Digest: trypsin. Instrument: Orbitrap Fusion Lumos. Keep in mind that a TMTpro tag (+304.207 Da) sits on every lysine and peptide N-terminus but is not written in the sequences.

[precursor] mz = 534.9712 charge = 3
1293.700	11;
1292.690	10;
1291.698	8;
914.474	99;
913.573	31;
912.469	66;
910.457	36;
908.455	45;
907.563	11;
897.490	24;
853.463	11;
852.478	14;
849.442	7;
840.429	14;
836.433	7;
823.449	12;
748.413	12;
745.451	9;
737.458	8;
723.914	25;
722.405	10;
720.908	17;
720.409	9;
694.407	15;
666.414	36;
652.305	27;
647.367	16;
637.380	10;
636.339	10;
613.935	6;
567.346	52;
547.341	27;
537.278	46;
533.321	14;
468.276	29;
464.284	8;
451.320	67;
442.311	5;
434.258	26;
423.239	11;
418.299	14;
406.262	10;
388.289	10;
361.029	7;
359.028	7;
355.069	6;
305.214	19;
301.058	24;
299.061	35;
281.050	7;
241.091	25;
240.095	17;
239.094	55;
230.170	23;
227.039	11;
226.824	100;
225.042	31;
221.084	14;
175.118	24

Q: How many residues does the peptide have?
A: A total of 9 residues.

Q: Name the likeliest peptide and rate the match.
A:
  YVVADNGEK (prob. 99%)

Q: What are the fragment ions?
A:
451.320: y1
637.380: y3
468.276: b1
567.346: b2
666.414: b3
737.458: b4
852.478: b5
305.214: whole tag

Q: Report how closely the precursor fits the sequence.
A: The error is +0.5 ppm, given a calculated m/z of 534.9709.

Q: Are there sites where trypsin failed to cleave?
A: The peptide contains none.

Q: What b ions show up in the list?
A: b1, b2, b3, b4 and b5.